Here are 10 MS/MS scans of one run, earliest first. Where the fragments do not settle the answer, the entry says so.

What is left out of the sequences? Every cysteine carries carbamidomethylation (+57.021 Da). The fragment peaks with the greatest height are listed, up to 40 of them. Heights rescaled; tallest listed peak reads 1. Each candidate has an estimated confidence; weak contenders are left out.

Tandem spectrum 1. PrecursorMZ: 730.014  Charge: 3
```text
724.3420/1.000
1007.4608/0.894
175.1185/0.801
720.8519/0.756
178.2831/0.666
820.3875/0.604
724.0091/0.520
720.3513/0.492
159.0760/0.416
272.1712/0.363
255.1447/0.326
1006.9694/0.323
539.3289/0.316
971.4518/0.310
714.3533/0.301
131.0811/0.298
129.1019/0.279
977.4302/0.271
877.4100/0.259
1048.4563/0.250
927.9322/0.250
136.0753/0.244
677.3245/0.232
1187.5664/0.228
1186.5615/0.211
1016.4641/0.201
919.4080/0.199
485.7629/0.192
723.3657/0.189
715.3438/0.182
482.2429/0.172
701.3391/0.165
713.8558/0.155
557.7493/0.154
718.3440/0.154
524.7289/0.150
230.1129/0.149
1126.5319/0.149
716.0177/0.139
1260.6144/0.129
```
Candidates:
1) SAASTNPDRVQGAGGQNMRDR (prob. 60%)
Peak labels: {"724.3420": "precursor-17^3", "1007.4608": "b_20^2", "175.1185": "y_1", "820.3875": "y_15-17^2", "724.0091": "precursor-18^3", "159.0760": "b_2", "1006.9694": "y_19-17^2", "971.4518": "y_18-17^2", "714.3533": "y_13-17^2", "131.0811": "a_2", "877.4100": "y_16-17^2", "927.9322": "y_17-17^2", "677.3245": "y_19^3", "713.8558": "y_13-18^2", "230.1129": "b_3"}

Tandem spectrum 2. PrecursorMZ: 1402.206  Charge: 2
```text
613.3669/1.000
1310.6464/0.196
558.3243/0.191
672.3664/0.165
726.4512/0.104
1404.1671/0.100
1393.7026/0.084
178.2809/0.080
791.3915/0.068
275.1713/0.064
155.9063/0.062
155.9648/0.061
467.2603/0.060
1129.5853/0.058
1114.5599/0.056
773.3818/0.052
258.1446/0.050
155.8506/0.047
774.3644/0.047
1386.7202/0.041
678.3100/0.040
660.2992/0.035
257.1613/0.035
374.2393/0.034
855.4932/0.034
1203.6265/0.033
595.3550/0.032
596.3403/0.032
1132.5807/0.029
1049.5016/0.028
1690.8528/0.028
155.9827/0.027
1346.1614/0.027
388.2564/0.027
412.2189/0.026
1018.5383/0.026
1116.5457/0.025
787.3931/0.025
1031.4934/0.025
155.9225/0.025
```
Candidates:
1) LAPASTMASQRPVSSTGINFDNPSVQK (prob. 60%)
Peak labels: {"558.3243": "y_5", "672.3664": "y_6", "1393.7026": "precursor-17^2", "275.1713": "y_2", "1114.5599": "b_11", "258.1446": "y_2-17", "257.1613": "y_2-18", "374.2393": "y_3", "412.2189": "internal-PSVQ", "787.3931": "y_7"}

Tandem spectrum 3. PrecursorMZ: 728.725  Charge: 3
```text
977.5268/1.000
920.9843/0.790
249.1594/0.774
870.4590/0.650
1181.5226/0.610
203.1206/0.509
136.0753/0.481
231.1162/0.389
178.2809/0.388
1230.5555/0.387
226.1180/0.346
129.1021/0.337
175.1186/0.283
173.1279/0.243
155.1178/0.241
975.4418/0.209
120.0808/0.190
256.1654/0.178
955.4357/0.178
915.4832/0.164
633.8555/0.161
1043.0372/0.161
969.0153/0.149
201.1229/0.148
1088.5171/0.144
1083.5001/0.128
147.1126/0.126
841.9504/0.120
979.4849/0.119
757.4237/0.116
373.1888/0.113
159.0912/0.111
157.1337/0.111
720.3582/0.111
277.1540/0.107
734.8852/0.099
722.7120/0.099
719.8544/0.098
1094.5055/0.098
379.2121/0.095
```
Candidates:
1) VMLTGTLSDRQPAELHLFR (prob. 90%)
Peak labels: {"977.5268": "y_17^2", "920.9843": "y_16^2", "870.4590": "y_15^2", "203.1206": "a_2", "231.1162": "b_2", "226.1180": "internal-QP", "175.1186": "y_1", "173.1279": "internal-LS-28", "120.0808": "immonium F", "633.8555": "y_10^2", "1043.0372": "y_18^2", "969.0153": "y_17-17^2", "201.1229": "internal-LS", "841.9504": "y_14^2", "734.8852": "y_12^2"}

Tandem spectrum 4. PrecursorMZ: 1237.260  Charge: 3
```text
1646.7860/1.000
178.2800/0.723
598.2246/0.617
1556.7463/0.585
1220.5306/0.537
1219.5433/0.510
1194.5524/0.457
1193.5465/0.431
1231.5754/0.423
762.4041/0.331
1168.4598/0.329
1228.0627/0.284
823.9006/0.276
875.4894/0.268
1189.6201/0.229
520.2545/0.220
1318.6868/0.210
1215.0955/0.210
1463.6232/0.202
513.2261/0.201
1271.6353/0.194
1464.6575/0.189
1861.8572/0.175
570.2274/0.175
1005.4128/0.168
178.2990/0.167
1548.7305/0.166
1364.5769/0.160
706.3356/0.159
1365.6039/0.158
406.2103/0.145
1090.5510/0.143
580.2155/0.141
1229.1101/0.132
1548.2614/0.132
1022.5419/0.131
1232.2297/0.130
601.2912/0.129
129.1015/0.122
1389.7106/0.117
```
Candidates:
1) EAMEHPYFYPVVKEQSQPCAENTVLSSGLTAAR (prob. 90%)
Peak labels: {"1646.7860": "y_16", "598.2246": "b_5", "1556.7463": "y_28^2", "1231.5754": "precursor-17^3", "762.4041": "y_8", "1168.4598": "b_9", "823.9006": "y_16^2", "875.4894": "y_9", "1189.6201": "y_12", "1318.6868": "y_13", "1463.6232": "b_12", "1271.6353": "y_24^2", "1861.8572": "y_18", "570.2274": "a_5", "1005.4128": "b_8", "1364.5769": "b_11", "580.2155": "b_5-18", "1548.2614": "y_28-17^2", "1389.7106": "y_14"}

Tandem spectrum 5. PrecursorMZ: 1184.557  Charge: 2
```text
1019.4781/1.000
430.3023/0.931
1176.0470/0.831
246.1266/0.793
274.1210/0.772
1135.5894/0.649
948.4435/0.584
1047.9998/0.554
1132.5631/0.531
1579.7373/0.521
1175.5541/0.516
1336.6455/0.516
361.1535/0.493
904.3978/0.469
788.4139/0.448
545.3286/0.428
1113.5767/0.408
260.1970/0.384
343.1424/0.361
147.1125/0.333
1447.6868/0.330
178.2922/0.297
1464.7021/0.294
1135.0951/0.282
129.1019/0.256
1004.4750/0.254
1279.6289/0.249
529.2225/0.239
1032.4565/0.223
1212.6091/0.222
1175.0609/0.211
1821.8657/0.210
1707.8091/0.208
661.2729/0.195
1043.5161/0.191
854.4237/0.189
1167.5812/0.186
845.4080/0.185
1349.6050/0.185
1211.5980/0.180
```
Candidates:
1) CISWNKDQGFIACGGEDGLLK (prob. 99%)
Peak labels: {"1019.4781": "y_10", "430.3023": "y_4", "1176.0470": "precursor-17^2", "246.1266": "a_2", "274.1210": "b_2", "948.4435": "y_9", "1047.9998": "y_19^2", "1132.5631": "y_11", "1579.7373": "y_15", "1175.5541": "precursor-18^2", "1336.6455": "y_13", "361.1535": "b_3", "904.3978": "b_7", "788.4139": "y_8", "545.3286": "y_5", "260.1970": "y_2", "343.1424": "b_3-18", "147.1125": "y_1", "1447.6868": "y_14-17", "1464.7021": "y_14", "129.1019": "y_1-18", "1004.4750": "y_18^2", "1279.6289": "y_12", "529.2225": "b_4-18", "1032.4565": "b_8", "1821.8657": "y_17", "1707.8091": "y_16", "661.2729": "b_5", "854.4237": "y_16^2", "845.4080": "y_16-18^2", "1349.6050": "b_11"}

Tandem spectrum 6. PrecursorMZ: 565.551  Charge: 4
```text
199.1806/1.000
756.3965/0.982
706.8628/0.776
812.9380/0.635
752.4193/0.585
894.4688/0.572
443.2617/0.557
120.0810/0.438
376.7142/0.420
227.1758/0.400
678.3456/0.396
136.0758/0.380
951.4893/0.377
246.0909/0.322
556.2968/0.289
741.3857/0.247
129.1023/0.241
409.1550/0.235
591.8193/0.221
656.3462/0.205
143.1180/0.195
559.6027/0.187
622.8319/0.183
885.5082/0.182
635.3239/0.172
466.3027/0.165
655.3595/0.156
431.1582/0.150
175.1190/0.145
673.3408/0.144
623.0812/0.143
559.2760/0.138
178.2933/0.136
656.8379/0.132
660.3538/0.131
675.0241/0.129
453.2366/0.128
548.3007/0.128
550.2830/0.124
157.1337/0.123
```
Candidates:
1) LIMNYLVTEGFKEAAEKFR (prob. 99%)
Peak labels: {"199.1806": "a_2", "756.3965": "y_13^2", "706.8628": "y_12^2", "812.9380": "y_14^2", "894.4688": "y_15^2", "120.0810": "immonium F", "227.1758": "b_2", "678.3456": "y_17^3", "136.0758": "immonium Y", "951.4893": "y_16^2", "246.0909": "internal-MN", "409.1550": "internal-MNY", "591.8193": "y_10^2", "656.3462": "y_11^2", "635.3239": "b_5", "175.1190": "y_1"}

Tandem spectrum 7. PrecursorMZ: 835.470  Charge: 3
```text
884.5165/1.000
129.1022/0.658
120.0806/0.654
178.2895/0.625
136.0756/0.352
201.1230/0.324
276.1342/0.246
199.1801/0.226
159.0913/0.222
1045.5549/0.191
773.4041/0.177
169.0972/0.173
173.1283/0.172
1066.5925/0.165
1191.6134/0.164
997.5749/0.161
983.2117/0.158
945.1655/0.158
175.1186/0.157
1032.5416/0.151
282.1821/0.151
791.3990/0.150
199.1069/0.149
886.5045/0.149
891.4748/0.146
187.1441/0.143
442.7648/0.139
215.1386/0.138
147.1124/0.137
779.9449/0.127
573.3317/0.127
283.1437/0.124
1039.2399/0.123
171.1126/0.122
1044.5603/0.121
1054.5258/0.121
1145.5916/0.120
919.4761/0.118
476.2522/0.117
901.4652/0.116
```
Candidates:
1) SIFQPCLSGPPPLLLPTIVTTPR (prob. 60%)
Peak labels: {"884.5165": "y_8", "120.0806": "immonium F", "201.1230": "b_2", "173.1283": "a_2", "175.1186": "y_1", "442.7648": "y_8^2", "573.3317": "y_5", "476.2522": "b_4"}

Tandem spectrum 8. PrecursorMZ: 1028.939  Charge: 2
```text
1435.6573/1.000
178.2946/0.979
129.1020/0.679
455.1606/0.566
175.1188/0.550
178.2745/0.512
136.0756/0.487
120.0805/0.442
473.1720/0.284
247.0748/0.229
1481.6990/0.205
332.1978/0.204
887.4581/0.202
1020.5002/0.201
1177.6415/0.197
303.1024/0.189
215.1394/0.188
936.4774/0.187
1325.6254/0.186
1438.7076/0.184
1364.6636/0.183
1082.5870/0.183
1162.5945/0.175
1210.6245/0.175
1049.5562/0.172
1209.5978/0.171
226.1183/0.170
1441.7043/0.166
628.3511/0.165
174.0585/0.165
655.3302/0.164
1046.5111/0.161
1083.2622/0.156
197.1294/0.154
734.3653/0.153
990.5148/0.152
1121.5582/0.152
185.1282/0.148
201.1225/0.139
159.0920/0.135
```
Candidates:
1) (+42.01)-METSMPEYYEVFGEFR (prob. 90%)
Peak labels: {"1435.6573": "y_11", "175.1188": "y_1", "136.0756": "immonium Y", "120.0805": "immonium F", "473.1720": "b_4-18", "303.1024": "b_2", "174.0585": "b_1", "655.3302": "y_5", "1046.5111": "y_8"}

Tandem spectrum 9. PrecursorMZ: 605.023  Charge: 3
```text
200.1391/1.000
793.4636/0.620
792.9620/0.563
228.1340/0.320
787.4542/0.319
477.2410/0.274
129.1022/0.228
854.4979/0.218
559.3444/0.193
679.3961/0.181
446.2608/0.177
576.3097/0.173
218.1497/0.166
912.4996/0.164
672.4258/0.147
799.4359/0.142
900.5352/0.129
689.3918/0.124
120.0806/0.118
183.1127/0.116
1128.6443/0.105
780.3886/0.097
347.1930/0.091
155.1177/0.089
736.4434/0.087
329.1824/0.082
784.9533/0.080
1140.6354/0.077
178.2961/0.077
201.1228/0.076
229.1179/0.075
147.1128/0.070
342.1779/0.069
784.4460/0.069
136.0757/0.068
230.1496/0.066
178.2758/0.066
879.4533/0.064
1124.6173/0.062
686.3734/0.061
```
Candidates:
1) NINITKDLLDLLVEAK via the M+1 peak (prob. 90%)
Peak labels: {"200.1391": "a_2", "793.4636": "y_14^2 M+1", "792.9620": "y_14^2", "228.1340": "b_2", "787.4542": "y_7", "129.1022": "y_1-18", "559.3444": "y_5", "679.3961": "y_12^2", "446.2608": "y_4", "218.1497": "y_2", "912.4996": "b_8", "672.4258": "y_6", "799.4359": "b_7", "900.5352": "y_8", "1128.6443": "y_10", "347.1930": "y_3", "329.1824": "y_3-18", "784.9533": "y_14-17^2 M+1", "1140.6354": "b_10", "201.1228": "y_2-17", "229.1179": "internal-DL", "147.1128": "y_1", "342.1779": "b_3", "784.4460": "y_14-17^2", "230.1496": "internal-TK"}

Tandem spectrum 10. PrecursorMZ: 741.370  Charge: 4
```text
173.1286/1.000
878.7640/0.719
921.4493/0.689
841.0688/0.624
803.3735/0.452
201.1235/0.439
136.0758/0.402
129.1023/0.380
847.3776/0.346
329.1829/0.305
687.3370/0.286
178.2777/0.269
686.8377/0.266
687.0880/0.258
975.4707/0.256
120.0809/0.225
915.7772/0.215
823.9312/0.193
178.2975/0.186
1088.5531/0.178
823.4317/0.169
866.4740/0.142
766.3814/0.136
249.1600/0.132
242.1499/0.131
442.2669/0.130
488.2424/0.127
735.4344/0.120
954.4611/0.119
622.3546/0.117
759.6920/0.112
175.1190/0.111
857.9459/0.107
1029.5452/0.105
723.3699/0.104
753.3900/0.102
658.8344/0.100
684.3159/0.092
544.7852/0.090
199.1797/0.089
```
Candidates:
1) SLQLLMDRVDEMSQDIIKYNTYMR (prob. 99%)
Peak labels: {"173.1286": "a_2", "878.7640": "y_21^3", "921.4493": "y_22^3", "841.0688": "y_20^3", "803.3735": "y_19^3", "201.1235": "b_2", "136.0758": "immonium Y", "847.3776": "y_6", "329.1829": "b_3", "975.4707": "y_7", "1088.5531": "y_8", "766.3814": "y_12^2", "242.1499": "internal-LQ", "442.2669": "b_4", "488.2424": "y_7^2", "759.6920": "y_18^3", "175.1190": "y_1", "658.8344": "y_10^2", "684.3159": "y_5", "544.7852": "y_8^2"}

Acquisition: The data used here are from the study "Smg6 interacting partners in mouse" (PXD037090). The sample was obtained from Mus musculus. Conditions of this sample: material: chromatoid body from testis; genotype: Smg6 germ-cell conditional knockout (Ngn3-Cre); extract: DDX4 immunoprecipitation (chromatoid body isolation). Proteolytic enzyme: trypsin. Acquired on LTQ Orbitrap Elite with HCD.